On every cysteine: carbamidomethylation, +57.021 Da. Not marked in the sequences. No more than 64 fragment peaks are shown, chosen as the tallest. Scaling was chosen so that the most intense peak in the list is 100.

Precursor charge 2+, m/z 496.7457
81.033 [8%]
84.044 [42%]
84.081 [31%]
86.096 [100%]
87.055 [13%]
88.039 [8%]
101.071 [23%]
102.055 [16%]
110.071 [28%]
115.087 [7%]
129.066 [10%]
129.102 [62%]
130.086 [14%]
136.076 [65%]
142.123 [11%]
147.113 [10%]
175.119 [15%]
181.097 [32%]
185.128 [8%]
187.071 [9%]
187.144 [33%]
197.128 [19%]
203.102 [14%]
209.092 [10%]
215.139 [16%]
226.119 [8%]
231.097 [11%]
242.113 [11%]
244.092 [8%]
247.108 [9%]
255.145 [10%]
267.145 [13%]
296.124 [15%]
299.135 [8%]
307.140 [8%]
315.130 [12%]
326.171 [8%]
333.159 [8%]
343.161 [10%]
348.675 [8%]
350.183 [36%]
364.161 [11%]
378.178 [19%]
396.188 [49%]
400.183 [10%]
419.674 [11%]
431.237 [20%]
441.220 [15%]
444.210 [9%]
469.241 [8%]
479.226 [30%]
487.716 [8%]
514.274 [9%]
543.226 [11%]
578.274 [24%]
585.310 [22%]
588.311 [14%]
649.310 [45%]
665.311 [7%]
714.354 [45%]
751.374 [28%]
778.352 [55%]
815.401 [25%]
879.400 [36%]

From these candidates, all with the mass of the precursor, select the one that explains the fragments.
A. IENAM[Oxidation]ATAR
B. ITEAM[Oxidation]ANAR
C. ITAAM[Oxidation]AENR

B
A count of matched b and y ions gives 2 for A, 7 for B and 4 for C.

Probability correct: 99%
Interpreted peaks:
- immonium E-H2O, 84.04
- immonium L/I, 86.10
- immonium N, 87.06
- immonium E, 102.06
- y1, 175.12
- a2, 187.14
- b2-H2O, 197.13
- b2, 215.14
- b3-H2O, 326.17
- y4, 431.24
- y5-CH4SO, 514.27
- y5, 578.27
- y6-CH4SO, 585.31
- y6, 649.31
- y7-CH4SO, 714.35
- y7, 778.35
- y8-CH4SO, 815.40
- y8, 879.40